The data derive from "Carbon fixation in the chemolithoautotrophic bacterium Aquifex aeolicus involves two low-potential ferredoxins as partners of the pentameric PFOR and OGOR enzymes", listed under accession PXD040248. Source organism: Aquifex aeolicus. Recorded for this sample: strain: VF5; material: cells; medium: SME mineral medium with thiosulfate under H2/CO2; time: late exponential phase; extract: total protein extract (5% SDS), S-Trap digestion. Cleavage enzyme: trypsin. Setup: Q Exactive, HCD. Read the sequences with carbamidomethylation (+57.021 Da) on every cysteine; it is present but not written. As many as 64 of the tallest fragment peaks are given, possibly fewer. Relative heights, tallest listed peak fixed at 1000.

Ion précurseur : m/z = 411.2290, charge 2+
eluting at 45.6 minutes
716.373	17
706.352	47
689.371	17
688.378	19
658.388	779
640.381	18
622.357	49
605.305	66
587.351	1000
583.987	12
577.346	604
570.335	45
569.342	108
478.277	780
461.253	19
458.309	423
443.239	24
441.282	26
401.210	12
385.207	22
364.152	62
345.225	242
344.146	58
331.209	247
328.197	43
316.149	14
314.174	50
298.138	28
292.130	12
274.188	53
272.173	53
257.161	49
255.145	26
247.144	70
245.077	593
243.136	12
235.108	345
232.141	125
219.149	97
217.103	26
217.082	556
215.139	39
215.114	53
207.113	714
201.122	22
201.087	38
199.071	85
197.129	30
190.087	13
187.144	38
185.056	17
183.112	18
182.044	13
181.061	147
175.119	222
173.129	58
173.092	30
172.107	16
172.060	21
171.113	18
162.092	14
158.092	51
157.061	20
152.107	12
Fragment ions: 175.119 y_1+ +R; 274.188 y_2+ +V; 345.225 y_3+ +A; 458.309 y_4+ +L; 587.351 y_5+ +E; 658.388 y_6+ +A; 235.108 b_2+ +YA; 364.152 b_3+ +E; 158.092 y_1-NH3+; 257.161 y_2-NH3+; 328.197 y_3-NH3+; 441.282 y_4-NH3+; 569.342 y_5-H2O+; 640.381 y_6-H2O+; 207.113 a_2+; 171.113 internal AV; 173.092 internal AE-CO; 201.087 internal AE; 215.139 internal EL-CO; 243.136 internal EL; 385.207 internal AELA
Candidate peptides:
* YAELAVR - 99%
Modified residues: none; Chemical formula: C37H60N10O11; Monoisotopic mass: 820.4443 Da; Matched intensity: 50%; Observed mass: 820.443 Da
Probable co-eluting peptide: DEVFVGR/2 at m/z 411.21, with 232.141 y_2+; 245.077 b_2+; 331.209 y_3+; 344.146 b_3+; 478.277 y_4+; 577.346 y_5+